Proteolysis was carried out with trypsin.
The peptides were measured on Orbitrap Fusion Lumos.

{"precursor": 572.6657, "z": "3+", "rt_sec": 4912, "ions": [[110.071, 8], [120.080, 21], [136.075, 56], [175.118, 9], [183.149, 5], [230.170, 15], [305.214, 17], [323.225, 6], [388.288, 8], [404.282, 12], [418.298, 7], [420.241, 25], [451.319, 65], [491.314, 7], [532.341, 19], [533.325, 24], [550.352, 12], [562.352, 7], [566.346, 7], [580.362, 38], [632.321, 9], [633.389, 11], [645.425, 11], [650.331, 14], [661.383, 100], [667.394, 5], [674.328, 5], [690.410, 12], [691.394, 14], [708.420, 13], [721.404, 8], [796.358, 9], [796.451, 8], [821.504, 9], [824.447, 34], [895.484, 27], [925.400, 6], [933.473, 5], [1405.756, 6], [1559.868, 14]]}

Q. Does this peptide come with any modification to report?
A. Yes, report a TMTpro tag on the N-terminus and a TMTpro tag on K9.

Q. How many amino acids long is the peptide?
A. Residue count: 9.

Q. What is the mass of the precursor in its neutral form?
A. 1714.975 Da, calculated as (m/z − 1.00728) × 3.

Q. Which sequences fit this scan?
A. (+304.21)-DLQYALQEK(+304.21) (prob. 0.99)

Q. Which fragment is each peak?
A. y1 at 451.319, y2 at 580.362, y3 at 708.420, y4 at 821.504, b1 at 420.241, b2 at 533.325, b3 at 661.383, b4 at 824.447, b5 at 895.484, y2-H2O at 562.352, y3-H2O at 690.410, y3-NH3 at 691.394, a3 at 633.389, a4 at 796.451, immonium Y at 136.075, whole tag at 305.214

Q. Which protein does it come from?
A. Isoform Beta of cGMP-dependent protein kinase 1 (Prkg1, P0C605-2), residues 6 to 14.

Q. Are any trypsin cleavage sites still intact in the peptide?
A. Zero missed sites.

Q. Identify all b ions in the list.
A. b1, b2, b3, b4 and b5.

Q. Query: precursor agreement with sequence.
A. Expected m/z 572.6656; deviation +0.1 ppm.